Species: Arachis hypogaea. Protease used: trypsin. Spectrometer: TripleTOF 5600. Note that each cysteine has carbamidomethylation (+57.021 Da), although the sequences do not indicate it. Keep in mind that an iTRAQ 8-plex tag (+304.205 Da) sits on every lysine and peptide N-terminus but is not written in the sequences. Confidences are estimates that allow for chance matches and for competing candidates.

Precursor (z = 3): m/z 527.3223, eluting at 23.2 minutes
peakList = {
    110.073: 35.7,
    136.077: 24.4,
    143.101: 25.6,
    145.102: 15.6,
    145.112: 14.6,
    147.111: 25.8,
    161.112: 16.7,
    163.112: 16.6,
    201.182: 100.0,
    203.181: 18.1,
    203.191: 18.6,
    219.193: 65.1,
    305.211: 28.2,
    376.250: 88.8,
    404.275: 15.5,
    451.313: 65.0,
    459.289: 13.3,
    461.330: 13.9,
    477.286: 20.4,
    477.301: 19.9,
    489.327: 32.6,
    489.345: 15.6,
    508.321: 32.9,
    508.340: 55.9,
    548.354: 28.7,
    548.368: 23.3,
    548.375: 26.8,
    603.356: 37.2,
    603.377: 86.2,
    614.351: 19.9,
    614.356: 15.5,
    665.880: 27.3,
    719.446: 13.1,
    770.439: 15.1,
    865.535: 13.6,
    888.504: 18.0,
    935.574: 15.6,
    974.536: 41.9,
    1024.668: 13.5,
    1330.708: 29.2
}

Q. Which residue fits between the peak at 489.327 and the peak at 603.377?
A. The spacing comes out at 114.050. That corresponds to asparagine (N), residue mass 114.043.

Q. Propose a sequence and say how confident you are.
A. ALNVADALGK (confidence 99%)

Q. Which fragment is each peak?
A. 451.313 y1 +K | 508.340 y2 +G | 376.250 b1 +A | 489.327 b2 +L | 603.377 b3 +N | 888.504 b6 +VAD | 461.330 a2 | 305.211 tag ion

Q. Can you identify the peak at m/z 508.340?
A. m/z 508.340 = y2; the last 2 residues (GK), charge 1+.

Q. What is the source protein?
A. PB1-like domain-containing protein (Ahy_A03g012087, A0A445DSH7), residues 635 to 644; number of other genes with the same peptide: 3.